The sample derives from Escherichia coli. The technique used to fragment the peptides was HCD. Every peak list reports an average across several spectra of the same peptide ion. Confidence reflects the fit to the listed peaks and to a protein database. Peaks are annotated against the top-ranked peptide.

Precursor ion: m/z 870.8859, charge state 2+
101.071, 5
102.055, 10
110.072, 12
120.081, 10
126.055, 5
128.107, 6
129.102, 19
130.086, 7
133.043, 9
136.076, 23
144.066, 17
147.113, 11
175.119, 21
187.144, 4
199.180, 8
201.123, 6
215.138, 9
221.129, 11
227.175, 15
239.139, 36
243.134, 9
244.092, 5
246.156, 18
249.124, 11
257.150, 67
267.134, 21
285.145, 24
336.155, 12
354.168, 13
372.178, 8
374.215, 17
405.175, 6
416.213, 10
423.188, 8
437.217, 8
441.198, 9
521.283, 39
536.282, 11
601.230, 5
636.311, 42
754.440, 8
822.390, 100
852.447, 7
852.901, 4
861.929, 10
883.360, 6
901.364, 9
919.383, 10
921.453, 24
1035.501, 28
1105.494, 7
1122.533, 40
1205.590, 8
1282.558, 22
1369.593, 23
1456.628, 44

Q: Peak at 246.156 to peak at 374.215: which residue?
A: The match is glutamine (Q): gap 128.059, residue mass 128.059.

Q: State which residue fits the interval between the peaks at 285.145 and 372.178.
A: Spacing 87.033 -> serine (S), residue mass 87.032.

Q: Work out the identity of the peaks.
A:
175.119  y_1
246.156  y_2
374.215  y_3
521.283  y_4
636.311  y_5
822.390  y_6
921.453  y_7
1035.501  y_8
1122.533  y_9
1282.558  y_10
1369.593  y_11
1456.628  y_12
285.145  b_2
372.178  b_3
919.383  b_8
267.134  b_2-H2O
354.168  b_3-H2O
441.198  b_4-H2O
601.230  b_5-H2O
901.364  b_8-H2O
144.066  a_1
257.150  a_2
201.123  internal IS
101.071  Imm-Q
102.055  Imm-E
120.081  Imm-F
133.043  Imm-C(cam)

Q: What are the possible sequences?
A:
1) (+42.01)-EISSC(+57.02)SNVWDFQAR (high, 99%)

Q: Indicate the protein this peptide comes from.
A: Serine--tRNA ligase (serS, P0A8L1), residues 355 to 368.

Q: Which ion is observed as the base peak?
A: m/z 822.390 represents y_6, namely the last 6 residues (WDFQAR), charge 1+.

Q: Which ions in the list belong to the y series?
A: y1, y2, y3, y4, y5, y6, y7, y8, y9, y10, y11 and y12.

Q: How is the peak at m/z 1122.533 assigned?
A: It is y_9 at m/z 1122.533: the last 9 residues (SNVWDFQAR), charge 1+.